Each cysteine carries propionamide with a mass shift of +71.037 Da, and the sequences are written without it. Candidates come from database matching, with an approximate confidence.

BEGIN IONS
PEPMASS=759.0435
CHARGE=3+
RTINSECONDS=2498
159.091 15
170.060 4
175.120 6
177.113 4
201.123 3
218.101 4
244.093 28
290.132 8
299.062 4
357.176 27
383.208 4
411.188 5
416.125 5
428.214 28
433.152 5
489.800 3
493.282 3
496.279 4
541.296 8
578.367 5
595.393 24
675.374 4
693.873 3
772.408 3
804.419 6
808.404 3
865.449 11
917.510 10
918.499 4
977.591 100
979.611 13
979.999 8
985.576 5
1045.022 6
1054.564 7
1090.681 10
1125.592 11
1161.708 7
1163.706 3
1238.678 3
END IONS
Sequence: WMDISQEFIAHLEAVVSSGR
Conf.: 0.99
Modifications: none
Chemical formula: C101H155N27O31S
Matched intensity: 22%
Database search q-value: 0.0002
From protein: Ryanodine receptor 1 (Ryr1, E9PZQ0)
Precursor neutral mass: 2274.109 Da
Order not shown by the fragments: M2-D3, S5-F8, A14-G19
Annotated peaks: 159.091 [immonium W], 1125.592 [y11], 865.449 [y16 2+], 917.510 [y9], 290.132 [a2], 1054.564 [y10], 804.419 [y8], 175.120 [y1], 1045.022 [y19 2+], 433.152 [b3], 675.374 [y7], 1238.678 [y12]
Likely also present: DQLALPWVPPLLR/2 at m/z 759.45, with 244.093 [b2], 357.176 [b3], 428.214 [b4], 541.296 [b5], 595.393 [y5], 977.591 [y8], 1090.681 [y9], 1161.708 [y10]

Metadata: The biological material was derived from Mus musculus. Exosome pellets from ultracentrifugation, lysed, 50 µg run on SDS-PAGE, lanes cut into 10 slices, reduced, alkylated, in-gel trypsin digest, C18 tip desalting; nanoLC on PepMap C18 25 cm column, 60 min gradient, Orbitrap Exploris 240. The sample: strain: C2C12A2 myoblast subclone; material: small extracellular vesicles (exosomes) from culture supernatant; extract: ultracentrifugation exosome pellet, SDS-PAGE in-gel trypsin digest. The proteins were cleaved with trypsin. Instrument = Orbitrap Exploris 240; fragmentation = HCD.